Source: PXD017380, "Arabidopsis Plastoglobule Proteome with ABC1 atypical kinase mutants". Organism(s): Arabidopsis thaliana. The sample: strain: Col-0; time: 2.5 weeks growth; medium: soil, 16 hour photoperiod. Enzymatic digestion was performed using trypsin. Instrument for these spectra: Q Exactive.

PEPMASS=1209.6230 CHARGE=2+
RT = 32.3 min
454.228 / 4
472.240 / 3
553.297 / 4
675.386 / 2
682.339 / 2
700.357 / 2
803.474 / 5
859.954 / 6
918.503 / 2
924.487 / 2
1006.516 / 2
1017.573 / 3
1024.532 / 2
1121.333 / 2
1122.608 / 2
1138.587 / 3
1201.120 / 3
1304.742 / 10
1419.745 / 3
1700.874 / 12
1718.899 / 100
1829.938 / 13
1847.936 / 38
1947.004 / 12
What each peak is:
* 1718.90 = y16
* 1847.94 = y17
* 1829.94 = y17-H2O
* 1947.00 = y18
* 1700.87 = y16-H2O
* 859.95 = y16^2
* 803.47 = y7
* 553.30 = b6-H2O
* 454.23 = b5-H2O
* 1419.75 = y13
* 1138.59 = y21^2
* 472.24 = b5
* 1201.12 = prec-NH3^2
* 1017.57 = y9
* 700.36 = b7
* 675.39 = y6
* 918.50 = y8
* 1024.53 = y19^2
* 924.49 = y17^2
* 682.34 = b7-H2O
Proposed sequence: AAVETVEPTTDSSIVDKSVNSIR
Estimated probability: 0.99
Modified residues: none
Formula: C101H172N28O40
Calculated monoisotopic mass: 2417.2286 Da
Bond coverage: 10 of 22
Observed mass: 2417.231 Da
Termini: one end was not made by the enzyme
Residues whose order the peaks leave open: V3-E4, P8-T10, D11-I14, S18-R23